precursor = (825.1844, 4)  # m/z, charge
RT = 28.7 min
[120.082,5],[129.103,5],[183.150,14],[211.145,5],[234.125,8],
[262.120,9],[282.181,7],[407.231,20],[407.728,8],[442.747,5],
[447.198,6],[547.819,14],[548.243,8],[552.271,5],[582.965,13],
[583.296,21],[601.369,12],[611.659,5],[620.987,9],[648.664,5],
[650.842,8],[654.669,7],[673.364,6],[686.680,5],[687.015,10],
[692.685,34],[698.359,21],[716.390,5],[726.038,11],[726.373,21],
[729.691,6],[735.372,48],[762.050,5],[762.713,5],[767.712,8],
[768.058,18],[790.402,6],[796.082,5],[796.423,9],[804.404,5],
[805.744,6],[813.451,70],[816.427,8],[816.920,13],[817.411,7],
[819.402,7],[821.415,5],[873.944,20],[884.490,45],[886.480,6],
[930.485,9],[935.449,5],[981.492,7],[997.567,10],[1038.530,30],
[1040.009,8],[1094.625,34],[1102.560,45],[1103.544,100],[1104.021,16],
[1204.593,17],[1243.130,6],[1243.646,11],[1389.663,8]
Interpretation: GAAGREEAGVFVRPPHDITDQPIAPDLAELR
Confidence: 90%
Next best: none found
Mods: none; Precursor error: +5.5 ppm; Explained intensity: 56%; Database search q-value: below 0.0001; Neutral mass: 3296.708 Da
Marked peaks:
* 120.082 = F immonium
* 183.150 = internal-PI-28
* 211.145 = internal-PI
* 282.181 = internal-PIA
* 407.231 = y(7)^2
* 442.747 = y(8)^2
* 447.198 = internal-PPHD
* 547.819 = y(10)^2
* 582.965 = b(17)^3
* 583.296 = b(17)^3 iso1
* 601.369 = y(5)
* 650.842 = b(13)^2
* 692.685 = b(20)^3
* 716.390 = y(6)
* 735.372 = b(21)^3
* 767.712 = b(22)^3
* 796.423 = y(7)-17
* 813.451 = y(7)
* 816.427 = b(16)^2
* 873.944 = b(17)^2
* 884.490 = y(8)
* 930.485 = b(18)^2
* 997.567 = y(9)
* 1038.530 = b(20)^2
* 1094.625 = y(10)
* 1102.560 = b(21)^2
* 1243.130 = b(24)^2

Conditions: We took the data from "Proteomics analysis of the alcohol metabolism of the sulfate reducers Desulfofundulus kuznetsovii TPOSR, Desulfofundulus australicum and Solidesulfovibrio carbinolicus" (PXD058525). Sample conditions: material: cells; genotype: wild type; treatment: electron donor: ethanol; dose: 20 mM; medium: sulfate basal medium with cobalt and vitamin B12; time: mid-exponential phase. Proteolytic enzyme: trypsin. The measurements used Orbitrap Exploris 480 as the mass spectrometer and HCD for fragmentation.